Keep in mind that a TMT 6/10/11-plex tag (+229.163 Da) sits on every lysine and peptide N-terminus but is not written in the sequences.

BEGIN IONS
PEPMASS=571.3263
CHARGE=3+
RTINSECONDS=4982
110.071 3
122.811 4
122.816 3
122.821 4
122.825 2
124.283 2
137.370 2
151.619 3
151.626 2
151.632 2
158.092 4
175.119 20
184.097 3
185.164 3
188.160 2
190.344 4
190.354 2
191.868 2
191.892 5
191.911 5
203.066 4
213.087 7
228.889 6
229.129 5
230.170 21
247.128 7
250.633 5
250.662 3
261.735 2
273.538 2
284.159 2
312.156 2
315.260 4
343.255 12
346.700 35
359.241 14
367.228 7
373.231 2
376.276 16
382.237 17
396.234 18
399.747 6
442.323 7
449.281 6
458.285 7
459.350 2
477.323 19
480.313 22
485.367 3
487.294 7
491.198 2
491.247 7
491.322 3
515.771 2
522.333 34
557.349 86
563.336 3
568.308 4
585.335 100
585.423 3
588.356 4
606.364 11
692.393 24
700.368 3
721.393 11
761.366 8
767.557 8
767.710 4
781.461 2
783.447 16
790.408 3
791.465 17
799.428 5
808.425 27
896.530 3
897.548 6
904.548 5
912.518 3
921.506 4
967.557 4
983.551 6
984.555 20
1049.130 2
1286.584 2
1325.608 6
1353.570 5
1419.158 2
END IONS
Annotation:
y1	376.276
y2	477.323
y3	606.364
y4	721.393
y5	808.425
y6	921.506
y8++	568.308
b1	367.228
b2	480.313
b4	692.393
b4++	346.700
b5	791.465
b5++	396.234
b6	904.548
y3-H2O	588.356
y5-H2O	790.408
internal PDV	312.156
H immonium	110.071
cleaved tag	230.170
Top hit: HLPDVISDETK
Probability: 99%
Alternatives: nothing close
Mods: only the fixed ones; Elemental formula: C70[13C]8H128N16[15N]2O24; Error: +0.7 ppm; Bonds covered: 10 of 10; Organism: Lacticaseibacillus rhamnosus; Residues the ladder does not order: none
Another precursor seems to contribute: LVDPEIAR (2+), giving y1 175.119, y3 359.241, b2 442.323, b3 557.349, y5 585.335, b5 783.447, y7 799.428, b6 896.530

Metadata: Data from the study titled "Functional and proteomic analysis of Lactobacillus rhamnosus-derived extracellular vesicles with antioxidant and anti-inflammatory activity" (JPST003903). In terms of species, the sample is from Lacticaseibacillus rhamnosus. Vesicles lysed in 8 M urea, reduced with DTT, alkylated with iodoacetamide, trypsin digested, C18 desalted, TMT 6-plex labelled and pooled; nano-LC on PepMap C18 50 cm, 180 min gradient, Orbitrap Exploris 480. The digestion used trypsin. MS2 fragmentation method: HCD.